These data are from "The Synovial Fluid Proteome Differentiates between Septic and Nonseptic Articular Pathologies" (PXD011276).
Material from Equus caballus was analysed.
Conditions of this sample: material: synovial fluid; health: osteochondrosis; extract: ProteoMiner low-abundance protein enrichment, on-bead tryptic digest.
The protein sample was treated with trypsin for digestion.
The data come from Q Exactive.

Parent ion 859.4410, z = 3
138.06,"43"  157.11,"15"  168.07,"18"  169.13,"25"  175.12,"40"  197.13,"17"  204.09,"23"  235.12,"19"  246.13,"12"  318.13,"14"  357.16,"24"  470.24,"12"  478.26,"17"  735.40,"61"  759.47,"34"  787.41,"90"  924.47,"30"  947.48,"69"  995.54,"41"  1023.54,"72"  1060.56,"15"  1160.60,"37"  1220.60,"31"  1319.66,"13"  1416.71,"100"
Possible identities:
1. RPIAFSDHVHPVC(cam)LPDKETTTR - very strong, 99%
Theoretical neutral mass: 2575.2965 Da; Explained intensity: 84%; Cleavages seen: 11 of 21; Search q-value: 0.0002; Protein: Prothrombin (F2, F7BFJ1); Organism: Equus caballus; Measured neutral mass: 2575.301 Da
Ion assignments:
157.11 → y_1-H2O
169.13 → int. PV-CO
175.12 → y_1
197.13 → int. PV
235.12 → int. HP
357.16 → int. PVC(cam)
470.24 → int. PVC(cam)L
478.26 → y_4
735.40 → y_6
787.41 → b_7
924.47 → b_8
947.48 → y_8
995.54 → a_9
1023.54 → b_9
1060.56 → y_9
1160.60 → b_10
1220.60 → y_10
1319.66 → y_11
1416.71 → y_12